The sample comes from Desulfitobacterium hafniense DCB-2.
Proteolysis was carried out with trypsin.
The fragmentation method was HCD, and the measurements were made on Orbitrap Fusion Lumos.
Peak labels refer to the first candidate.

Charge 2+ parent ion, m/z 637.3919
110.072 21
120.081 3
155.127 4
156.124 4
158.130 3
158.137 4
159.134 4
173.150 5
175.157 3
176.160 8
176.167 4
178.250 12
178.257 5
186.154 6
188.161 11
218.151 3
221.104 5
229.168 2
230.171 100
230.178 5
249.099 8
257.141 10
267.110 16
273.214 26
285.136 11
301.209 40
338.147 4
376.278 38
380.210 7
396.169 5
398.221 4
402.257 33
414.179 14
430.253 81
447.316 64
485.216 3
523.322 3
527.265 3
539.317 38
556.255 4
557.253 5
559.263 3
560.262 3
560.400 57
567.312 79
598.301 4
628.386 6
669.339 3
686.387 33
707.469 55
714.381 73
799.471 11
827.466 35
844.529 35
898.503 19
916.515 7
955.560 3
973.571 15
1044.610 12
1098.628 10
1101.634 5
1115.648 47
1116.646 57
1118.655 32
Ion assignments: y(1) +K(tmt) at 376.278 | y(2) +A at 447.316 | y(3) +I at 560.400 | y(4) +F at 707.469 | y(5) +H at 844.529 | y(6) +E at 973.571 | b(1) +(tmt)-A at 301.209 | b(2) +E at 430.253 | b(3) +H at 567.312 | b(4) +F at 714.381 | b(5) +I at 827.466 | b(6) +A at 898.503 | y(6)-H2O at 955.560 | a(1) at 273.214 | a(2) at 402.257 | a(3) at 539.317 | a(4) at 686.387 | a(5) at 799.471 | precursor-H2O(2+) at 628.386 | internal EH-H2O at 249.099 | internal HF-CO at 257.141 | internal EH at 267.110 | internal HF at 285.136 | internal EHF-H2O at 396.169 | internal HFI at 398.221 | internal EHF at 414.179 | internal EHFI at 527.265 | imm H at 110.072 | imm F at 120.081 | cleaved tag at 230.171
Likeliest peptide: (tmt)-AEHFIAK(tmt)
Probability: 0.99
Modifications: a TMT 6/10/11-plex tag on the N-terminus and a TMT 6/10/11-plex tag on K7 | Theoretical neutral mass: 1272.7596 Da | Mass error: +7.6 ppm | Backbone bonds with an ion: 6 of 6 | Source protein: Metal dependent phosphohydrolase (Dhaf_1260, B8G1A2) | Position in protein: 141-147 | Neutral mass: 1272.769 Da